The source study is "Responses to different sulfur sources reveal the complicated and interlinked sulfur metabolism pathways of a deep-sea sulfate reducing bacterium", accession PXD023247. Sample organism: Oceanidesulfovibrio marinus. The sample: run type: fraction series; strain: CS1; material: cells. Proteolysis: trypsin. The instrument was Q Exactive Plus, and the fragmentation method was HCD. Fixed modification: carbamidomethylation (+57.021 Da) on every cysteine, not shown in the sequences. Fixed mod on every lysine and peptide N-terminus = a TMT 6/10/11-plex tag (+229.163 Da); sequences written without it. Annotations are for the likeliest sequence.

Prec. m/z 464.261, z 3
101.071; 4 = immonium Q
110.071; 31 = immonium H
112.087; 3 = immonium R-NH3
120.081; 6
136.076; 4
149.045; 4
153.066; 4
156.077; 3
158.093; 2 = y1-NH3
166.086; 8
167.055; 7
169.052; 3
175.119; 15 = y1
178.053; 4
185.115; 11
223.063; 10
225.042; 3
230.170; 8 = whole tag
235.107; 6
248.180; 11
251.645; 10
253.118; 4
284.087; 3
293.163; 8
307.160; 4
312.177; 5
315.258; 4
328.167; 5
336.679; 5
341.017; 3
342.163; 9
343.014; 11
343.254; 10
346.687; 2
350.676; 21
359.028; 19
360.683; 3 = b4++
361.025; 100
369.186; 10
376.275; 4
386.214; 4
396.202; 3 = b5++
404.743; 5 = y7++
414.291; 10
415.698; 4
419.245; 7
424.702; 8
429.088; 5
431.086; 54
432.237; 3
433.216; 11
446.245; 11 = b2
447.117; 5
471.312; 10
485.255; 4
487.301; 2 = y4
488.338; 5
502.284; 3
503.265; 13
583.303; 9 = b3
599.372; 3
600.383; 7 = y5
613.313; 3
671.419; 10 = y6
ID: TDHHALQAIR - weak, 60%
Precursor neutral mass: 1389.761 Da